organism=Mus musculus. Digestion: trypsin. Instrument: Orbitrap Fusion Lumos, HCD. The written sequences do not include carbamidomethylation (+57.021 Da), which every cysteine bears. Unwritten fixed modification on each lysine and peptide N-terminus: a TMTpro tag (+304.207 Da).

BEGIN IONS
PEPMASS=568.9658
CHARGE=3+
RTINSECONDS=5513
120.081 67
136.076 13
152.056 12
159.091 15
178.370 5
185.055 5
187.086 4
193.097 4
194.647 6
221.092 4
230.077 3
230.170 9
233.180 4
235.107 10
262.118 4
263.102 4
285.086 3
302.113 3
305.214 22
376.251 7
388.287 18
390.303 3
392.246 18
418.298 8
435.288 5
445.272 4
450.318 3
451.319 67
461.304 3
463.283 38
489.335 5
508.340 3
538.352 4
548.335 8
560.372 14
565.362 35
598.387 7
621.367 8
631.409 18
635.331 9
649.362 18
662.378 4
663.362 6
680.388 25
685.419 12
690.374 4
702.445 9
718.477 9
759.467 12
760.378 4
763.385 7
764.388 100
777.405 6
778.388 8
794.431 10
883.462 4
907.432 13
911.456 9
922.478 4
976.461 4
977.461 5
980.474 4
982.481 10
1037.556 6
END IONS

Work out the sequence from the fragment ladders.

The precursor is at m/z 568.9658, its charge is 3+, and its neutral mass is 1703.876 Da.

In the y series, reading runs from the C-terminus and begins at water plus a proton (19.018):
y1 451.319: +432.301 = K(+304.21)
y2 565.362: +114.043 = N
y3 680.388: +115.026 = D
y4 794.431: +114.043 = N
What remains between the final y ion and the whole peptide (MH+)? 910.45 = a stretch of undetermined residues

b ladder, read from the N-terminal end, beginning with a proton (1.007):
b1 392.246: +391.239 = S with the terminal +304.21
b2 463.283: +71.037 = A
b3 649.362: +186.079 = W
b4 764.388: +115.026 = D
b5 911.456: +147.068 = F

This spectrum was matched to SAWDFNDNK, which has a computed mass of 1703.876 Da.

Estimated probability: 99%
Matched peaks: 451.319 -> y1 +K, 565.362 -> y2 +N, 680.388 -> y3 +D, 794.431 -> y4 +N, 392.246 -> b1 +S, 463.283 -> b2 +A, 649.362 -> b3 +W, 764.388 -> b4 +D, 911.456 -> b5 +F, 548.335 -> y2-NH3, 662.378 -> y3-H2O, 663.362 -> y3-NH3, 777.405 -> y4-NH3, 445.272 -> b2-H2O, 435.288 -> a2, 621.367 -> a3, 883.462 -> a5, 230.077 -> int ND, 235.107 -> int DF-CO, 262.118 -> int FN, 263.102 -> int DF, 302.113 -> int WD, 120.081 -> imm F, 159.091 -> imm W, 305.214 -> tag ion